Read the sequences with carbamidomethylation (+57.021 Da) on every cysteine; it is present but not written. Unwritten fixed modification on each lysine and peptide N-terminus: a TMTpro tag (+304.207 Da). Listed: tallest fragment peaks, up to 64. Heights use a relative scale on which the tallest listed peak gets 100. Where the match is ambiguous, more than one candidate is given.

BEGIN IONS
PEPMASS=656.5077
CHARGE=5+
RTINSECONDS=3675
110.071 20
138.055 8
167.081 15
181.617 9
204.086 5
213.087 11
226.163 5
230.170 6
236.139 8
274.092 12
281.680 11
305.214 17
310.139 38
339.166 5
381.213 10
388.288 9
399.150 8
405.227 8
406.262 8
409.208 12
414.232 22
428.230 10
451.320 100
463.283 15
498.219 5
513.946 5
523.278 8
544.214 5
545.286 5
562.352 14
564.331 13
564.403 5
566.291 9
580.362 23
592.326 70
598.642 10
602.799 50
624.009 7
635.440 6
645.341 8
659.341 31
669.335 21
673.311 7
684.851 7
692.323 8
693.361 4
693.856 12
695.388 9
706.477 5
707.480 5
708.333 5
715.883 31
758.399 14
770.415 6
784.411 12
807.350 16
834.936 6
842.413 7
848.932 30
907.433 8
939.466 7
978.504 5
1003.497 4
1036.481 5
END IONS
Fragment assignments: y1 +K 451.32 | y1++ 226.16 | y2 +E 580.36 | y3 +D 695.39 | b1 +T 406.26 | b2 +G 463.28 | b3 +E 592.33 | b10++ 708.33 | y2-H2O 562.35 | y2-H2O++ 281.68 | y6-H3PO4 978.50 | y10-H3PO4++ 693.86 | b5-H3PO4 758.40 | b8-H3PO4++ 545.29 | b9-H3PO4++ 602.80 | b10-H3PO4++ 659.34 | b11-H3PO4++ 715.88 | b12-H3PO4++ 784.41 | b13-H3PO4++ 848.93 | b16-H3PO4++ 1003.50 | a3 564.33 | internal PD 213.09 | internal PPD 310.14 | internal PPDV 409.21 | immonium H 110.07 | intact tag 305.21
Plausible peptides:
* TGEPS(+79.97)PPHDILHEPPDVVS(+79.97)DDEK 99%
Bonds covered: 7 of 22; From protein: RalA-binding protein 1 (RALBP1, Q15311); Location: 44-66; Species: Homo sapiens; Order taken from the database: P4-I10, L11-D20

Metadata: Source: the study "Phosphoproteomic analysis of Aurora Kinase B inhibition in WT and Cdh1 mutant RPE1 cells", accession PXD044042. The sample was sourced from Homo sapiens. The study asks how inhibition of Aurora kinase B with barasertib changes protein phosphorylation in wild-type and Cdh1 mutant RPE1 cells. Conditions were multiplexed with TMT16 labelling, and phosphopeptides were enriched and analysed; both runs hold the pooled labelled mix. Urea lysis, reduction/alkylation, LysC/trypsin digestion, TMT16 labelling, pooling, Fe-NTA phosphopeptide enrichment, StageTip desalting; hrMS2 on Orbitrap Eclipse (flow-through fractionated by basic reverse phase for RTS-SPS-MS3). The sample: strain: RPE1; material: cells; tmt mix: wild type and Cdh1 mutant, barasertib and untreated. The digest was prepared with trypsin. Instrument = Orbitrap Eclipse; fragmentation = HCD.